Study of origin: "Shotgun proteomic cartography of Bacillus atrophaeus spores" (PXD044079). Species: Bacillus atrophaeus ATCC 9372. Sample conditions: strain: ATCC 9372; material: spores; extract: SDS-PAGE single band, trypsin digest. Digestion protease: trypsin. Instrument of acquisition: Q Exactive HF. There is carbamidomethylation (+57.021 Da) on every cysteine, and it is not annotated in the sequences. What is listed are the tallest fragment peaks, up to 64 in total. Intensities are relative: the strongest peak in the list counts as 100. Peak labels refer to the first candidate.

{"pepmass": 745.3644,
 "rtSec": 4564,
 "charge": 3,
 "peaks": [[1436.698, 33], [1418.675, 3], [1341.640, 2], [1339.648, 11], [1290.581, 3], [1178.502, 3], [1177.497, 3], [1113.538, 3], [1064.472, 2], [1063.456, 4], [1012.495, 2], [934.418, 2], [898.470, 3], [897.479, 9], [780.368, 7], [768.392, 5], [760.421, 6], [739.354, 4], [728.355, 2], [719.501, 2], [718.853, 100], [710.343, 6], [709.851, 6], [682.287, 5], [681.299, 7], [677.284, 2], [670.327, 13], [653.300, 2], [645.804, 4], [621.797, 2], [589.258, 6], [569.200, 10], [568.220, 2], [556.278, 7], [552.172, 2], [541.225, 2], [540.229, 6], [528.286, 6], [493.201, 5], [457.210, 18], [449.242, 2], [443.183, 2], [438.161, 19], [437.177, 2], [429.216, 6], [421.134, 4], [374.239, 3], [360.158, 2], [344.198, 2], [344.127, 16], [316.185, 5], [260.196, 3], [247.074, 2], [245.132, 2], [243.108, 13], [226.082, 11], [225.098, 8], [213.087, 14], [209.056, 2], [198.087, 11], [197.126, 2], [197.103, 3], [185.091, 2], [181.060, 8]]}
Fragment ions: y2 260.196 | y3 374.239 | y7 760.421 | y8 897.479 | y8^2 449.242 | y9 1012.495 | y11^2 621.797 | y12 1339.648 | y12^2 670.327 | y13 1436.698 | y13^2 718.853 | y14^2 768.392 | b2 243.108 | y13-H2O^2 709.851 | y13-NH3^2 710.343 | b2-H2O 225.098 | b2-NH3 226.082 | b4-H2O 437.177 | b4-NH3 438.161 | b5-H2O 568.220 | b5-NH3 569.200 | b6-H2O 681.299 | b6-NH3 682.287 | b7-H2O 780.368 | parent-H2O^3 739.354 | int(PD-CO) 185.091 | int(VP) 197.126 | int(PD) 213.087 | int(ML) 245.132 | int(DM) 247.074 | int(PDM) 344.127 | int(MLV) 344.198 | int(DML) 360.158 | int(PDML) 457.210 | int(PPETD) 540.229 | int(PDMLV) 556.278 | int(PPETDH) 677.284
Match: QNPDMLVPPETDHGTVENLK (high, 99%)
PTMs: none; Calculated monoisotopic mass: 2233.0685 Da; Share of listed intensity explained: 78%; Bond coverage: 10 of 19; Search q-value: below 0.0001; Protein match: Oxalate decarboxylase (BATR1942_14555, A0ABN3ZFJ5); Taxon: Bacillus atrophaeus; Precursor neutral mass: 2233.071 Da